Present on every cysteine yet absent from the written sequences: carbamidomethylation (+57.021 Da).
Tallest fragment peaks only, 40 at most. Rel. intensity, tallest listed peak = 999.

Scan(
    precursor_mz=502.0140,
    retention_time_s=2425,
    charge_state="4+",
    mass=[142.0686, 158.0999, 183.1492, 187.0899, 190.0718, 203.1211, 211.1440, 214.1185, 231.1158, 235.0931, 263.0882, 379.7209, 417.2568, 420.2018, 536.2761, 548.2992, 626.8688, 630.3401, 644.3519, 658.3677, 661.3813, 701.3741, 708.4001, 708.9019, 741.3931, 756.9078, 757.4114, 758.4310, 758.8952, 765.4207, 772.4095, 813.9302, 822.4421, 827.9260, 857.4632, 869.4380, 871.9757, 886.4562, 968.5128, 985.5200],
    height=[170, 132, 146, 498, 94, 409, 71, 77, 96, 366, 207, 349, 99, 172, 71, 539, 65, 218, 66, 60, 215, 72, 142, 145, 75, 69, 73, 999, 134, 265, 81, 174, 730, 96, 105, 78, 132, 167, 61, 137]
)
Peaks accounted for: 183.15 [internal PL-CO] | 203.12 [internal MV-CO] | 211.14 [internal PL] | 214.12 [internal VN] | 231.12 [internal MV] | 235.09 [a2] | 263.09 [b2] | 379.72 [y6^2+] | 417.26 [y3] | 548.30 [y4] | 626.87 [y10^2+] | 644.35 [y5-NH3] | 661.38 [y5] | 708.40 [y11^2+] | 708.90 [y11^2+ isotope] | 756.91 [y12-NH3^2+] | 757.41 [y12-NH3^2+ isotope] | 758.43 [y6] | 765.42 [y12^2+] | 813.93 [y13-NH3^2+] | 822.44 [y13^2+] | 871.98 [y14^2+]
Best candidate: MMVNNYRPLQPLMNRK [confident]
Modified residues: none; Calculated monoisotopic mass: 2004.0220 Da; Precursor error: +2.5 ppm; Protein match: Carbonic anhydrase 5A, mitochondrial (CA5A, P35218); Species: Homo sapiens; Residues whose order the peaks leave open: R7-Q10, N14-K16

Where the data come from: Biological source: Homo sapiens. Proteins were subjected to digestion with trypsin. Tandem mass spectra were obtained by HCD.